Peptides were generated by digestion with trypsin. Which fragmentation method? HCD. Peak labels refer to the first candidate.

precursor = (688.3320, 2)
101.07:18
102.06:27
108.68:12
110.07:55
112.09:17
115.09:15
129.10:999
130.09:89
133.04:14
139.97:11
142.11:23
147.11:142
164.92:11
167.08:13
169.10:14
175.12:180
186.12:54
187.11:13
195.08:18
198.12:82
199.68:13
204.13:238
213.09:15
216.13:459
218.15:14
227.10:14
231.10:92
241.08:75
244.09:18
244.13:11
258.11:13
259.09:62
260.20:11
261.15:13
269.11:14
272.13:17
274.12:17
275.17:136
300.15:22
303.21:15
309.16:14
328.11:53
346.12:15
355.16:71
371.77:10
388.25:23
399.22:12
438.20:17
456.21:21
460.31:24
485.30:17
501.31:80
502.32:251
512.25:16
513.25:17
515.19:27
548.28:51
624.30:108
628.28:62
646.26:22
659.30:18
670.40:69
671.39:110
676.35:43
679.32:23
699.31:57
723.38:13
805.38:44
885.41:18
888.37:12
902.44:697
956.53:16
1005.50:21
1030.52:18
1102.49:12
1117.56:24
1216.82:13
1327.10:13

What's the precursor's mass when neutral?
The value is 1374.649 Da, the product of (m/z − 1.00728) and 2.

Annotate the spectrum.
ion	m/z
y1+ +K	147.11
y2+ +G	204.13
y3+ +A	275.17
y4+ +L	388.25
y5+ +C[Carbamidomethyl]	548.28
y6+ +Q	676.35
y7+ +E	805.38
y8+ +P	902.44
y10+ +SK	1117.56
b2+ +EE	259.09
b3+ +S	346.12
y1-H2O+	129.10
y1-NH3+	130.09
y2-H2O+	186.12
y2-NH3+	187.11
y8-NH3+	885.41
b2-H2O+	241.08
b3-H2O+	328.11
b4-H2O+	456.21
a1+	102.06
a2+	231.10
parent-H2O++	679.32
int PEQ	355.16
int PEQC[Carbamidomethyl]	515.19
int PEQC[Carbamidomethyl]L	628.28
int PEQC[Carbamidomethyl]LA	699.31
imm(Q)	101.07
imm(C(cam))	133.04

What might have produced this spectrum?
EESKPEQC[Carbamidomethyl]LAGK
Match probability: 0.99
Competing matches: none in contention

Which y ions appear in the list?
y1, y2, y3, y4, y5, y6, y7, y8 and y10.

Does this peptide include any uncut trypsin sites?
None present.